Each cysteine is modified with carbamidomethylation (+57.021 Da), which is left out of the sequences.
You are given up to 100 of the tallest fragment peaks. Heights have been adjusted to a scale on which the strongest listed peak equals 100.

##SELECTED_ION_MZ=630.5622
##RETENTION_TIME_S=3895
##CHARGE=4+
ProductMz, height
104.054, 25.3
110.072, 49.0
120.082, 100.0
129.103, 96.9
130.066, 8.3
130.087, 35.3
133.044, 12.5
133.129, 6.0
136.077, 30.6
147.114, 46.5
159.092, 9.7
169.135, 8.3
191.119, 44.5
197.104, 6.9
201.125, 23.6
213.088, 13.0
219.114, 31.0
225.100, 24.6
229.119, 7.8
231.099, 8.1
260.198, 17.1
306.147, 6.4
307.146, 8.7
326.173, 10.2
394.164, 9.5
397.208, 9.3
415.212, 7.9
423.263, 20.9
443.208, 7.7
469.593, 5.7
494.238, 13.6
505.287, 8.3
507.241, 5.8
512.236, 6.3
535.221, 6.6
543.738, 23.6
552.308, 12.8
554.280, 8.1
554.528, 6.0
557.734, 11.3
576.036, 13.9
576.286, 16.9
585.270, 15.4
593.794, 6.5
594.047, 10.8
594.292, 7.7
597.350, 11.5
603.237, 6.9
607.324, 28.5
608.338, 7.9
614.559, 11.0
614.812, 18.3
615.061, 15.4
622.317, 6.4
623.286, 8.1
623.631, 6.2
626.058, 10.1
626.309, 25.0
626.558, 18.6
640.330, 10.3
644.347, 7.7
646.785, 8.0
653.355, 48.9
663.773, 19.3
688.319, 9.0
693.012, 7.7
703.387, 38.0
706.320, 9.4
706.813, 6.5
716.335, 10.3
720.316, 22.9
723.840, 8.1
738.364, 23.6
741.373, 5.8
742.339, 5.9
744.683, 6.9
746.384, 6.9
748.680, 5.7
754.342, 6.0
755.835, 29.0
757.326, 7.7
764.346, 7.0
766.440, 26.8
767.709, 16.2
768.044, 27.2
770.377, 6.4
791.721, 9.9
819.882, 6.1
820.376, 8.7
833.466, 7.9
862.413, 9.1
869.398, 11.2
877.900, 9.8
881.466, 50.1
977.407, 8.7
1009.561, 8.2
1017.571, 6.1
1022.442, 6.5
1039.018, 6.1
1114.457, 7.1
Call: FASHCLM(ox)NHPDLAKDLTEYLK
Est. probability: 99%
Precursor mass error: +8.4 ppm
Cleavages seen: 17 of 20
Observed mass: 2518.220 Da
Order not shown by the fragments: L6-N8, P10-D11
Assignments: 104.054: M immonium, 110.072: H immonium, 120.082: F immonium, 129.103: y1-H2O, 130.087: y1-NH3, 133.044: C(cam) immonium, 136.077: Y immonium, 147.114: y1, 191.119: a2, 197.104: int. SH-CO, 201.125: int. DL-CO, 213.088: int. PD, 219.114: b2, 225.100: int. SH, 229.119: int. DL, 231.099: int. TE, 260.198: y2, 306.147: b3, 326.173: int. PDL, 394.164: int. TEY, 397.208: int. PDLA, 415.212: a4, 423.263: y3, 443.208: b4, 505.287: y8^2, 552.308: y4, 554.280: y18^4, 554.528: y18^4+i, 557.734: b9^2, 576.036: y19^4, 576.286: y19^4+i, 585.270: b15^3, 593.794: y20^4, 594.047: y20^4+i, 594.292: y20^4+2i, 597.350: y10^2, 603.237: b5, 614.559: parent-CH4SO^4, 614.812: parent-CH4SO^4+i, 615.061: parent-CH4SO^4+2i, 626.058: parent-H2O^4, 626.309: parent-NH3^4, 626.558: parent-NH3^4+i, 640.330: int. PDLAKD, 653.355: y5, 663.773: b11^2, 693.012: y17^3, 703.387: y12^2, 720.316: b12^2, 755.835: b13^2, 766.440: y6, 767.709: y19^3, 768.044: y19^3+i, 819.882: b14^2, 820.376: b14^2+i, 881.466: y7, 977.407: b8, 1009.561: y8, 1039.018: y17^2, 1114.457: b9

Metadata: Sample organism: Homo sapiens. Recorded for this sample: extract: whole proteome; method: triplex SILAC (light/medium/heavy), basic reversed-phase fractionation, Q Exactive; silac mix: light DMSO, medium lenalidomide 1 uM, heavy lenalidomide 10 uM; fraction: 22. Enzyme: trypsin. Note that fragmentation was by HCD.